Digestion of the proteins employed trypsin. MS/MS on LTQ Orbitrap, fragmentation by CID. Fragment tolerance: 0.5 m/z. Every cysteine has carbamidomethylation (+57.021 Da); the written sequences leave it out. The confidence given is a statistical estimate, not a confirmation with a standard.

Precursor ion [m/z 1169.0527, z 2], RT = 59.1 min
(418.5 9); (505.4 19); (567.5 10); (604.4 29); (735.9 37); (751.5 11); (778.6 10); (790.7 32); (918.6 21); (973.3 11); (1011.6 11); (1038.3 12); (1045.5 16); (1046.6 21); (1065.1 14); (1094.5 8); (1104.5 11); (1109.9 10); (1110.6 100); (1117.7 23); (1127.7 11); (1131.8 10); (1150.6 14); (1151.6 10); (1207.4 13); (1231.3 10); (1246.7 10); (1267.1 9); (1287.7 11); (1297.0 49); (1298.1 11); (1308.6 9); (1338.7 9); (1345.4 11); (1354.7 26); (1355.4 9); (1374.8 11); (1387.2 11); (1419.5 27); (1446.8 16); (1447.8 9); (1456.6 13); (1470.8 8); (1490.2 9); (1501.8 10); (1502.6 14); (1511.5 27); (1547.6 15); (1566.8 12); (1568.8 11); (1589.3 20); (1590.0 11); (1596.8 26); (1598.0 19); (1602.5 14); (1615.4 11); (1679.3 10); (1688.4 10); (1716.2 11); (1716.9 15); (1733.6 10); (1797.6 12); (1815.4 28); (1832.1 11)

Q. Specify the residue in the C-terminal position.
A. It is arginine (R).

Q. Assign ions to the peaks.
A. y3 at 418.5 | y5 at 604.4 | y6 at 790.7 | y7 at 918.6 | y8 at 1046.6 | y9 at 1117.7 | y10 at 1246.7 | y11 at 1374.8 | y13 at 1590.0 | y16^2 at 973.3 | y12-H2O at 1470.8 | y12-H2O^2 at 735.9 | b14-NH3 at 1716.9 | y4 or b4-NH3 at 505.4

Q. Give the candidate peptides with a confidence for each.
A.
- NFMELLTNQEAQQWVSGWR: secure, 99%

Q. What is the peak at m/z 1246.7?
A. m/z 1246.7 is due to y10, that is, the last 10 residues (EAQQWVSGWR), charge 1+.

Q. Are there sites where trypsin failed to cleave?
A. No missed sites.

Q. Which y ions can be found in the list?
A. y3, y5, y6, y7, y8, y9, y10, y11, y13 and y16.